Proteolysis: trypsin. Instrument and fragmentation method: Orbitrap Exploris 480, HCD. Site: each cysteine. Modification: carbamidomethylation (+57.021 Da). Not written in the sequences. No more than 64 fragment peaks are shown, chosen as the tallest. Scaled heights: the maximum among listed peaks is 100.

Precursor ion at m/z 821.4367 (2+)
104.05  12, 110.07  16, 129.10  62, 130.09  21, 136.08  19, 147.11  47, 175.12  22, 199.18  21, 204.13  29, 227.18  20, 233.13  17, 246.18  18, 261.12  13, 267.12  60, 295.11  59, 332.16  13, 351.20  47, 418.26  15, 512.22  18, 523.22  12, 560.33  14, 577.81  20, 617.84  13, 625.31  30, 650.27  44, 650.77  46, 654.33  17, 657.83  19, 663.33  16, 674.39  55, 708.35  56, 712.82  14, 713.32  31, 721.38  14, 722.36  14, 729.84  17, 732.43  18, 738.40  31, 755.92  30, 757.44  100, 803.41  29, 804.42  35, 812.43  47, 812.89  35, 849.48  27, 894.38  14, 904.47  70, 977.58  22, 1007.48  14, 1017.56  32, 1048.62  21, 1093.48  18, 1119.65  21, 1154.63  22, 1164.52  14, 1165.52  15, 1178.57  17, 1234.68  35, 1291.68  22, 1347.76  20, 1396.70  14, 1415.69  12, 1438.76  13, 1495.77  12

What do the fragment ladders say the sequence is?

The precursor at m/z 821.4367 with charge 2+ has a neutral mass of 1640.859 Da.

Beginning at water plus a proton (19.018), read the y ions from the C-terminus:
y1 147.11: +128.09 = K
y2 204.13: +57.02 = G
y3 351.20: +147.07 = F
y(n) 721.38: +370.18 = residues left unassigned
y(n) 849.48: +128.10 = K
y(n) 977.58: +128.10 = K
y(n) 1048.62: +71.04 = A
y(n) 1119.65: +71.03 = A
y(n) 1234.68: +115.03 = D
y(n) 1347.76: +113.08 = L/I
Last y ion to MH+: 294.11 = maybe F + M(+15.99), or M + Y; order not shown

b series (read from the N-terminus; start 1.007, a proton):
b2 295.11: +294.10 = maybe F + M(+15.99), or M + Y; order not shown
b4 523.22: +228.11 = maybe D + L/I, or E + V, or M + P; order not shown
b(n) 1178.57: +655.35 = residues left unassigned

b 1178.57 plus y 721.38 differs from the neutral mass plus two protons by 257.08 = maybe C(+57.02) + P; order not shown
b 1178.57 plus y 351.20 differs from the neutral mass plus two protons by 113.10 = L/I

From these steps alone: (294.10 Da)LDAAKK(257.08 Da)LFGK. L is written for L/I.

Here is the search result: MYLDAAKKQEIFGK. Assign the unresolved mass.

294.10: MY, 294.104 by calculation
257.08: QE, 257.101 by calculation
Whole peptide: calculated 1640.860 Da, measured 1640.859.

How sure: very high, 99%
Ions assigned:
M immonium 104.05
y1-18 129.10
y1-17 130.09
Y immonium 136.08
y1 147.11
y2 204.13
a2 267.12
b2 295.11
y3 351.20
b4 523.22
y10^2+ 560.33
y11^2+ 617.84
y12^2+ 674.39
y6 721.38
y13^2+ 755.92
prec-18^2+ 812.43
y7 849.48
b8-17 904.47
y8 977.58
y9 1048.62
y10 1119.65
b10 1178.57
y11 1234.68
b11 1291.68
y12 1347.76
b12 1438.76
b13 1495.77